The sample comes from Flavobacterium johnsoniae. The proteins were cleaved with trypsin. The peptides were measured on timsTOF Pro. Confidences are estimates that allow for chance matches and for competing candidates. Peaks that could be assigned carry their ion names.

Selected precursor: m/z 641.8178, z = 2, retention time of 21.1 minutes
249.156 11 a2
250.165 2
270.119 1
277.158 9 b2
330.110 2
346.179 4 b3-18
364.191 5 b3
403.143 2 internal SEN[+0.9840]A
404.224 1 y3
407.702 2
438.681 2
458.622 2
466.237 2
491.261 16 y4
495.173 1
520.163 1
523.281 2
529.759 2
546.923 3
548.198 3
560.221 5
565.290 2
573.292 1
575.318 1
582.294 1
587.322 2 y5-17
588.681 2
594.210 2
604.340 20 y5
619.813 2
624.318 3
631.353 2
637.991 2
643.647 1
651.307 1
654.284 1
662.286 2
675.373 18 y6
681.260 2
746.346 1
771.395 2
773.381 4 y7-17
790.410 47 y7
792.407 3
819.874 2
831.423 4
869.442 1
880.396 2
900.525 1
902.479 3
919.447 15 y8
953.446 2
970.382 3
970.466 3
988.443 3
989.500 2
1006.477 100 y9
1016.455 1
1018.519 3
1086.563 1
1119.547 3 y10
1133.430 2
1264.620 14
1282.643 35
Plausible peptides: {"YISEN[+0.9840]ALSTQR": "99%"}
Calculated monoisotopic mass: 1281.6201 Da
Intensity explained: 64%
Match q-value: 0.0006
Organism: Flavobacterium johnsoniae